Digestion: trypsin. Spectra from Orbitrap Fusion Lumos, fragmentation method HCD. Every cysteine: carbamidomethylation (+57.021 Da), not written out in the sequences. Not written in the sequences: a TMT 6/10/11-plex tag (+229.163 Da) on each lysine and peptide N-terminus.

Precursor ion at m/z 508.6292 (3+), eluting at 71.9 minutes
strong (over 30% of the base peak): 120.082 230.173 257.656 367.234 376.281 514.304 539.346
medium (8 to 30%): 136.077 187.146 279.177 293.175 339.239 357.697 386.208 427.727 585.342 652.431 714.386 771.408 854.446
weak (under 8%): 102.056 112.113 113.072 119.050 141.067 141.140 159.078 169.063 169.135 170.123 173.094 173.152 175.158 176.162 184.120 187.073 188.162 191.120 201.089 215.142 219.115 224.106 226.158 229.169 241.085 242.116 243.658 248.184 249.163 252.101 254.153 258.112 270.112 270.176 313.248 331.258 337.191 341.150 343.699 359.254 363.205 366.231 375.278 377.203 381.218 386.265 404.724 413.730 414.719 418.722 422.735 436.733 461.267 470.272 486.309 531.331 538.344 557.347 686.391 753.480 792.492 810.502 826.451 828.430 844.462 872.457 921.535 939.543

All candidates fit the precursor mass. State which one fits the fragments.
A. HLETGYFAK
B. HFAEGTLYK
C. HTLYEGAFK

B (HFAEGTLYK). Matched b and y ions stand at 3 for A, 20 for B and 3 for C.

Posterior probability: 0.99
Annotated peaks: 102.056 [imm E]; 120.082 [imm F]; 136.077 [imm Y]; 141.067 [int. GT-H2O]; 159.078 [int. GT]; 169.063 [int. EG-H2O]; 173.094 [int. AE-CO]; 184.120 [b1^2]; 187.073 [int. EG]; 187.146 [int. TL-CO]; 191.120 [int. FA-CO]; 201.089 [int. AE]; 215.142 [int. TL]; 219.115 [int. FA]; 230.173 [whole tag]; 257.656 [b2^2]; 258.112 [int. AEG]; 270.176 [y2^2]; 293.175 [b3^2]; 339.239 [a1]; 357.697 [b4^2]; 359.254 [y1-NH3]; 367.234 [b1]; 376.281 [y1]; 377.203 [b5-H2O^2]; 386.208 [b5^2]; 427.727 [b6-H2O^2]; 436.733 [b6^2]; 461.267 [y6-H2O^2]; 470.272 [y6^2]; 486.309 [a2]; 514.304 [b2]; 539.346 [y2]; 557.347 [a3]; 585.342 [b3]; 652.431 [y3]; 686.391 [a4]; 714.386 [b4]; 753.480 [y4]; 771.408 [b5]; 792.492 [y5-H2O]; 810.502 [y5]; 844.462 [a6]; 854.446 [b6-H2O]; 872.457 [b6]; 921.535 [y6-H2O]; 939.543 [y6]